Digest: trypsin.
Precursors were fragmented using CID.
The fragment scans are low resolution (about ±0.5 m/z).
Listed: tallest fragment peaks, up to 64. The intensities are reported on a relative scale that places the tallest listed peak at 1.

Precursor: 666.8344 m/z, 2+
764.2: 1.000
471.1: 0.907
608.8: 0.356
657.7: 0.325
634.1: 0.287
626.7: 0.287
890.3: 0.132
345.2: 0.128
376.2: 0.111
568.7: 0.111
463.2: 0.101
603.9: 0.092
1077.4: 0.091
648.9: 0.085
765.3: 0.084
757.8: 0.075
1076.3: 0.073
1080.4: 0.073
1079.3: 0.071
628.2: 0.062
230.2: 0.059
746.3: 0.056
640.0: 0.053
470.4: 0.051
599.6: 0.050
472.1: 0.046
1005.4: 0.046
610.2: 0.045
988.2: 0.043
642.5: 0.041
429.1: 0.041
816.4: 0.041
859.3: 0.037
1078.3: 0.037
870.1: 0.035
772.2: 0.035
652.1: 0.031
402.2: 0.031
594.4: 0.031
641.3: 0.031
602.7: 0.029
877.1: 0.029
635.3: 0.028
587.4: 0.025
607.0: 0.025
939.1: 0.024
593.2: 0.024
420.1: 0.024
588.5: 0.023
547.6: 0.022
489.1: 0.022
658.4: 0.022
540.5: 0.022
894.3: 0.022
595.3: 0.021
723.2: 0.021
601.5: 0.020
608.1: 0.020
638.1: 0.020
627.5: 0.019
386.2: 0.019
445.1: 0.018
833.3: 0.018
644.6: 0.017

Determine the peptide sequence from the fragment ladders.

At charge 2+, a precursor m/z of 666.8344 gives a neutral mass of 1331.654 Da.

Starting from water plus a proton (19.018), the y series reads from the C-terminus:
y1 376.2: +357.2 = K(+229.16)
y2 463.2: +87.0 = S
y3 610.2: +147.0 = F
y5 764.2: +154.0 = possibly G + P (order not shown)
End of the y ladder to MH+: 568.5 = an unresolved gap

b series, read from the N-terminus, beginning at a proton (1.007):
b1 345.2: +344.2 = D with the terminal +229.16
b2 402.2: +57.0 = G
b? 723.2: +321.0 = an unresolved gap
b? 870.1: +146.9 = F
The gap from the last b ion to the whole peptide (MH+, less water) is 444.6, which corresponds to possibly K(+229.16) + S (order not shown)

From b 402.2, y 764.2 and the neutral mass: 167.3 = an unresolved gap

These singly charged ions give only part of the sequence: [+229.1629]-DG[167.3][154.0]FSK[+229.1629].

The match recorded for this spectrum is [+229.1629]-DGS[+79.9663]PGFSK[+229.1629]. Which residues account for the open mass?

S[+79.9663] accounts for the 167.3 gap (calc. 166.998).
PG accounts for the 154.0 gap (calc. 154.074).
The peptide's calculated mass is 1331.653 Da.

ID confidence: confident, 99%
Explained peaks: b1 (345.2); y1 (376.2); b2 (402.2); y2 (463.2); b3-98 (471.1); b3-98 isotope (472.1); y3-17 (593.2); y3 (610.2); prec-18^2 (657.7); b5 (723.2); y5-18 (746.3); y5 (764.2); y5 isotope (765.3); b6-98 (772.2); y6-98 (833.3); b7-98 (859.3); b6 (870.1); y7-98 (890.3); b7-18 (939.1)